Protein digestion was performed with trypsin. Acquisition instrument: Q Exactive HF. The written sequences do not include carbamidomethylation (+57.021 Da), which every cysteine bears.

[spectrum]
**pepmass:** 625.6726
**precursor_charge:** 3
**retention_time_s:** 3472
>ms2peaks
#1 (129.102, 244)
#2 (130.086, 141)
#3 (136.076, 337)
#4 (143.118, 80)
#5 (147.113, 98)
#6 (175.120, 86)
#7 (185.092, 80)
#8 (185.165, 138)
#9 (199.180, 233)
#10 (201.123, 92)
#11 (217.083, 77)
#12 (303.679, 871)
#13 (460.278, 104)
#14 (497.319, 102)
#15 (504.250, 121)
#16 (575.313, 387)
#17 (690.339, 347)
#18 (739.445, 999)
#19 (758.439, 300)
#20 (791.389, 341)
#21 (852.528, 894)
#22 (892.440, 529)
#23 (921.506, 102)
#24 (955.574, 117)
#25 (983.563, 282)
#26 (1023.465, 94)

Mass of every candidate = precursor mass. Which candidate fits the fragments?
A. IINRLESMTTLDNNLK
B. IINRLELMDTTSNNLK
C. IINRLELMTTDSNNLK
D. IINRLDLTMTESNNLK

C, which is IINRLELMTTDSNNLK. Matched fragment ions of the b and y series: 3 for A, 8 for B, 10 for C and 3 for D.

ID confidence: 99%
Fragment matches:
129.102 → y1-H2O
130.086 → y1-NH3
147.113 → y1
199.180 → a2
217.083 → int. TD
497.319 → b4
575.313 → y5
690.339 → y6
739.445 → b6
791.389 → y7
852.528 → b7
892.440 → y8
955.574 → a8
983.563 → b8
1023.465 → y9